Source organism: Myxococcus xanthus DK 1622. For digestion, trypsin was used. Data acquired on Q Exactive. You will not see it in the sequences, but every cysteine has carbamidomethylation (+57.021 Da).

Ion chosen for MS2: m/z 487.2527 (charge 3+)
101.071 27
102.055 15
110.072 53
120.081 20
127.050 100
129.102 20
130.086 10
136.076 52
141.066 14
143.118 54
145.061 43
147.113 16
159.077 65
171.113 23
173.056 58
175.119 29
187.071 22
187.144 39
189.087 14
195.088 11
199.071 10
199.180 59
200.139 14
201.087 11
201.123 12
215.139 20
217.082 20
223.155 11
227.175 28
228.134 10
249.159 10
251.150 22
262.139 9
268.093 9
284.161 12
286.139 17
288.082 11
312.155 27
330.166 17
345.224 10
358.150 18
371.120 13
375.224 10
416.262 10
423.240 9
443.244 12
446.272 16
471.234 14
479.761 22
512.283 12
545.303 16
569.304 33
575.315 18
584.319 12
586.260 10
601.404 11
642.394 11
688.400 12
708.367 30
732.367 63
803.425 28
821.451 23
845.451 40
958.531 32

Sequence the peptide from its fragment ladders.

From precursor m/z 487.2527 and charge 3+, the neutral mass comes to 1458.736 Da.

y series, C-terminal residue first, counted from water plus a proton (19.018):
y1 147.113: +128.095 = K
y2 262.139: +115.026 = D
y3 375.224: +113.085 = L/I
y4 512.283: +137.059 = H
y5 569.304: +57.021 = G
y6 732.367: +163.063 = Y
y7 845.451: +113.084 = L/I
y8 958.531: +113.080 = L/I
End of the y ladder to MH+: 501.21 = a stretch that the mass alone does not identify

The b series goes from the N-terminus, and its starting value is a proton (1.007):
b2 173.056: +172.049 = a mass that would fit D + G
b3 288.082: +115.026 = D

Across the two ladders, b 288.082 to the complement of y 958.531: 214.14 = a mass that would fit L/I + T

These singly charged ions give only part of the sequence: (172.049 Da)D(214.14 Da)LLYGHLDK. Read L as L or I.

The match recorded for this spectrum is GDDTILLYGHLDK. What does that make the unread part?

- GD: calculated 172.048, observed 172.049
- TI: calculated 214.132, observed 214.14
The whole peptide comes to 1458.735 Da, against 1458.736 measured.

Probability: 99%
Matched peaks:
ion	m/z
y1 +K	147.113
y2 +D	262.139
y3 +L	375.224
y4 +H	512.283
y5 +G	569.304
y6 +Y	732.367
y7 +L	845.451
y8 +L	958.531
b2 +GD	173.056
b3 +D	288.082
y1-H2O	129.102
y1-NH3	130.086
b4-H2O	371.120
a2	145.061
internal DTI-H2O	312.155
internal DTI	330.166
internal YGH	358.150
internal LYGH	471.234
imm H	110.072
imm Y	136.076
Likely also present: GIDLEGLTR (2+), giving b2 171.113, y1 175.119, b3 286.139, y4 446.272, y5 575.315, y6 688.400, y7 803.425